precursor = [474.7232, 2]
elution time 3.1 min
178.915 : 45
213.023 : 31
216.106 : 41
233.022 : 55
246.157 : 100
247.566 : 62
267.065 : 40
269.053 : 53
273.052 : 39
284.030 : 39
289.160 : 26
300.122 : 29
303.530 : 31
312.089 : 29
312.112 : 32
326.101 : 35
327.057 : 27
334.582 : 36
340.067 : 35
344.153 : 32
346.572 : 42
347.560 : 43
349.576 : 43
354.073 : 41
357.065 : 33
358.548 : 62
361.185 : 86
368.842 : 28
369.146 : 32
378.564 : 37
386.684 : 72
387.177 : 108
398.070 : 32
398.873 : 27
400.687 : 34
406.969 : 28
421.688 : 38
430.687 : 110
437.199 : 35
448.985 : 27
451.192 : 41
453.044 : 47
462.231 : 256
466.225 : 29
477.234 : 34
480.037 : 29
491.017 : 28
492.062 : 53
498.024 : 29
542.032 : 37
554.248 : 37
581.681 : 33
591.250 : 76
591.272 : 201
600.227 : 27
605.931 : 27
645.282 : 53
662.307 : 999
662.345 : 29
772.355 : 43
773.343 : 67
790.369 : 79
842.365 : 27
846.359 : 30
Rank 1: ASQAETDAR (confidence 0.99)
Modified residues: none
Cleavages seen: 6 of 8
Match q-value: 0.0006
From protein: non-specific protein-tyrosine kinase (CCNA_00163, A0A0H3C4L4)
Order not shown by the fragments: A1-S2, A8-R9
Explained peaks: {"246.16": "y2", "361.19": "y3", "462.23": "y4", "591.27": "y5", "662.31": "y6", "790.37": "y7", "344.15": "y3-NH3", "645.28": "y6-NH3", "772.36": "y7-H2O", "773.34": "y7-NH3", "386.68": "y7-H2O++", "387.18": "y7-NH3++", "430.69": "y8-NH3++"}

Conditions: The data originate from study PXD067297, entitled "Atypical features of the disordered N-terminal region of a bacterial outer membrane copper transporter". The sample under study is from Caulobacter vibrioides NA1000. Caulobacter vibrioides strains with mutated or truncated PcoB (outer membrane copper transporter) and PcoA were compared by proteomics of periplasmic/outer membrane fractions. The study asks how the PcoB N-terminal domain affects PcoA and PcoB abundance and stability. Sample conditions: strain: NA1000; medium: PYE. Cleavage enzyme: trypsin. Instrument of acquisition: timsTOF Pro.